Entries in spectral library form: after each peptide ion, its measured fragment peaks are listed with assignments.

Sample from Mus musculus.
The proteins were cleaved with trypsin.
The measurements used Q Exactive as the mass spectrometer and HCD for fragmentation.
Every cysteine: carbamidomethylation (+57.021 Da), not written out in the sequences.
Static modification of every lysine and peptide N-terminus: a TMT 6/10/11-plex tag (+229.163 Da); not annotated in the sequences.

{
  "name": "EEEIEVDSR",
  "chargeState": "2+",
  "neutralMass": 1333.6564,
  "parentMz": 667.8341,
  "MZ": [102.055, 112.087, 115.087, 116.071, 157.108, 158.092, 158.118, 175.119, 186.076, 188.128, 188.160, 227.114, 230.170, 232.140, 244.140, 245.124, 262.151, 331.217, 345.197, 359.028, 359.213, 373.196, 376.276, 460.261, 476.248, 488.255, 530.351, 589.303, 617.298, 617.380, 702.385, 717.361, 730.382, 831.431, 859.424, 958.494, 976.459, 1073.521, 1177.538, 1179.547],
  "intensity": [2, 4, 4, 4, 2, 9, 14, 13, 6, 5, 1, 2, 16, 1, 4, 9, 100, 6, 6, 5, 10, 3, 3, 2, 3, 11, 1, 5, 22, 2, 2, 3, 10, 3, 15, 3, 2, 12, 3, 3],
  "ann": ["immonium E", "immonium R-NH3", "", "", "y1-H2O", "y1-NH3", "", "y1", "", "", "", "", "cleaved tag", "", "y2-H2O", "y2-NH3", "y2", "a1", "", "", "b1", "", "", "a2", "y4", "b2", "", "a3", "b3", "", "a4", "", "b4", "a5", "b5", "b6", "y8", "b7", "", ""]
}
Confidence: very strong

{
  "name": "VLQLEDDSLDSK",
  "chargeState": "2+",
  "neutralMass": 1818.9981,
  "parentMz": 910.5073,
  "MZ": [110.072, 120.081, 136.076, 175.119, 175.156, 176.160, 186.153, 188.160, 200.139, 228.134, 230.170, 288.203, 301.244, 329.239, 376.276, 414.326, 442.323, 459.349, 463.308, 542.385, 570.382, 578.335, 683.465, 686.347, 778.450, 812.506, 876.406, 893.481, 902.497, 927.537, 1008.502, 1042.562, 1138.545, 1250.628, 1357.706, 1358.705, 1491.760, 1492.773, 1663.871, 1665.878],
  "intensity": [3, 5, 6, 5, 3, 6, 5, 10, 6, 5, 100, 6, 31, 54, 17, 4, 26, 3, 67, 5, 30, 9, 7, 3, 16, 5, 6, 9, 3, 8, 4, 9, 3, 4, 5, 5, 3, 4, 3, 3],
  "ann": ["", "", "", "", "", "", "", "", "", "", "cleaved tag", "", "a1", "b1", "y1", "a2", "b2", "", "y2", "a3", "b3", "y3", "b4", "", "y5", "b5", "", "y6", "", "b6", "y7", "b7", "", "y9", "b10", "b10 M+1", "y11", "y11 M+1", "", ""]
}
Confidence: very strong

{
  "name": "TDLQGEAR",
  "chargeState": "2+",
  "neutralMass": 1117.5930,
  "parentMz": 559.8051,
  "MZ": [102.056, 114.067, 116.071, 142.050, 142.086, 144.102, 158.093, 158.118, 160.097, 170.118, 172.134, 175.119, 184.134, 186.076, 188.128, 200.128, 202.144, 229.130, 230.139, 230.170, 244.155, 246.156, 301.244, 317.171, 329.171, 329.239, 331.219, 343.209, 347.218, 373.197, 375.249, 446.245, 673.362, 687.389, 744.410, 775.402, 845.459, 873.452, 960.478, 961.478],
  "intensity": [6, 5, 11, 6, 6, 13, 12, 90, 5, 8, 5, 40, 11, 100, 44, 6, 7, 7, 6, 26, 8, 35, 5, 6, 9, 5, 6, 29, 6, 10, 19, 29, 19, 6, 8, 7, 5, 6, 6, 10],
  "ann": ["immonium E", "", "", "", "", "", "y1-NH3", "", "", "", "", "y1", "", "", "", "", "", "y2-NH3", "", "cleaved tag", "", "y2", "", "", "", "", "b1", "", "", "", "", "b2", "y6", "b4", "b5", "", "a6", "b6", "", ""]
}
Confidence: very strong